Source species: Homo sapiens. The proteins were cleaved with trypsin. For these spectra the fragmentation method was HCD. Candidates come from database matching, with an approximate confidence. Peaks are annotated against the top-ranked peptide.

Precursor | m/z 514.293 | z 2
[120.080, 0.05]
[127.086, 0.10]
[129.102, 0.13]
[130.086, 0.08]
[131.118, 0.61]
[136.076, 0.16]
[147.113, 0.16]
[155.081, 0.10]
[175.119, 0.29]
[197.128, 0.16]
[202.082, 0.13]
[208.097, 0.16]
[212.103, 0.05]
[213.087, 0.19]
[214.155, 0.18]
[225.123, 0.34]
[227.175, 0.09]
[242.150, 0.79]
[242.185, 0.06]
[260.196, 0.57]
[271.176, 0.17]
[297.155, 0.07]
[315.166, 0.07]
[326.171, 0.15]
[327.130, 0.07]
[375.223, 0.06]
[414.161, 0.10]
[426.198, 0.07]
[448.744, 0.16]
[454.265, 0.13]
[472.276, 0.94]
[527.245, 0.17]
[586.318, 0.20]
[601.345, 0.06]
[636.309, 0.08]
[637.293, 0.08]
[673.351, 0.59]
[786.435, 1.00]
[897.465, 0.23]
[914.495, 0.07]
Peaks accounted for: 147.113 [y1 +K], 260.196 [y2 +L], 375.223 [y3 +D], 472.276 [y4 +P], 586.318 [y5 +N], 673.351 [y6 +S], 786.435 [y7 +I], 914.495 [y8 +Q], 242.150 [b2 +LQ], 129.102 [y1-H2O], 130.086 [y1-NH3], 242.185 [y2-H2O], 454.265 [y4-H2O], 897.465 [y8-NH3], 448.744 [y8-H2O++], 225.123 [b2-NH3], 214.155 [a2], 202.082 [SN internal], 212.103 [NP internal], 213.087 [PD internal], 297.155 [ISN-H2O internal], 315.166 [ISN internal], 326.171 [PDL internal], 327.130 [NPD internal], 414.161 [SNPD internal]
Interpretation: LQISNPDLK
How sure: 0.99
Elemental formula: C45H78N12O15
Theoretical neutral mass: 1026.5710 Da
From protein: Interferon regulatory factor 5 (IRF5, Q13568)
Residues: 443-451
Organism: Homo sapiens
Precursor neutral mass: 1026.571 Da
Order not fixed by the main ion series: none